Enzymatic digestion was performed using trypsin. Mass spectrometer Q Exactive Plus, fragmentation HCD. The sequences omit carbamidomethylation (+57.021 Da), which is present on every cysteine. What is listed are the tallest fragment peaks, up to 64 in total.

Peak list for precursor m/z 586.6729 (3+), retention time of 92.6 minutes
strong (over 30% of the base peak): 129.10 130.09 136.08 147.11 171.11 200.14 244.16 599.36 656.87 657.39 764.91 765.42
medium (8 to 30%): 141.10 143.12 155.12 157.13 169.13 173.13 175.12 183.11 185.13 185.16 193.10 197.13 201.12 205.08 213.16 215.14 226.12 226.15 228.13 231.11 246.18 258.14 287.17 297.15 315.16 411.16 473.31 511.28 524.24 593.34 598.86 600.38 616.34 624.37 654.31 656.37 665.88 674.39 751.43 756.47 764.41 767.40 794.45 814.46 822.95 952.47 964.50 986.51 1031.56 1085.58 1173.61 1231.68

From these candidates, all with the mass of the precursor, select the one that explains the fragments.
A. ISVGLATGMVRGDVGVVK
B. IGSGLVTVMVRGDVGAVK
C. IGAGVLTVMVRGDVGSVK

Choice B, IGSGLVTVMVRGDVGAVK. Matched b and y ions by option: 5 for A, 12 for B and 5 for C.

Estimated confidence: 90%
Marked peaks:
* 129.10 = y1-H2O
* 147.11 = y1
* 130.09 = y1-NH3
* 656.87 = y13-H2O++
* 171.11 = b2
* 822.95 = y17++
* 665.88 = y13++
* 143.12 = a2
* 228.13 = VGA internal
* 616.34 = y12++
* 1231.68 = y12
* 315.16 = b4
* 473.31 = y5
* 246.18 = y2
* 258.14 = b3
* 287.17 = a4
* 794.45 = y16++
* 1031.56 = y10
* 297.15 = b4-H2O